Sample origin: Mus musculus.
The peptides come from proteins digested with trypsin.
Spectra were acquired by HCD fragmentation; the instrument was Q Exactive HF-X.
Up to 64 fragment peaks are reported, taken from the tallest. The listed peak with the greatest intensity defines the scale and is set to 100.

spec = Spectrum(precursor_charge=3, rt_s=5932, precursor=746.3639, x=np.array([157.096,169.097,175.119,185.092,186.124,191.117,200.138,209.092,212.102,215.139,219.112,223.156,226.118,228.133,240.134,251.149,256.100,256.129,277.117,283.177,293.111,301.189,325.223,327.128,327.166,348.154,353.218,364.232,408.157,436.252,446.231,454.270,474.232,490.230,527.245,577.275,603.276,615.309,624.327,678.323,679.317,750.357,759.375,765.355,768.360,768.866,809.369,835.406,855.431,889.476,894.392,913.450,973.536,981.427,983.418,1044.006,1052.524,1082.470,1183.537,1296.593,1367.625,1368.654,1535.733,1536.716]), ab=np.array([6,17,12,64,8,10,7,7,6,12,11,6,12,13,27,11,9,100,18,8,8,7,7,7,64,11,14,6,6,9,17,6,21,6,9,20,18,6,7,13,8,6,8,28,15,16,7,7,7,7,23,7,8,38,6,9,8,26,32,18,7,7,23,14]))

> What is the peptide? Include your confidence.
{"[+42.0106]-AAAAFEVPAALTTSESTMAAER": "firm"}

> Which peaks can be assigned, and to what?
157.096 -> a2+ | 169.097 -> internal PA | 175.119 -> y1+ | 185.092 -> b2+ | 191.117 -> internal AF-CO | 215.139 -> internal LT | 219.112 -> internal AF | 228.133 -> a3+ | 240.134 -> internal PAA | 256.129 -> b3+ | 277.117 -> internal FE | 327.166 -> b4+ | 348.154 -> internal AFE | 353.218 -> internal PAAL | 446.231 -> y4+ | 474.232 -> b5+ | 577.275 -> y5+ | 603.276 -> b6+ | 678.323 -> y6+ | 765.355 -> y7+ | 894.392 -> y8+ | 981.427 -> y9+ | 1082.470 -> y10+ | 1296.593 -> y12+ | 1535.733 -> y15+

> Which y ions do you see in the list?
y1, y4, y5, y6, y7, y8, y9, y10, y12 and y15.

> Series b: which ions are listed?
b2, b3, b4, b5 and b6.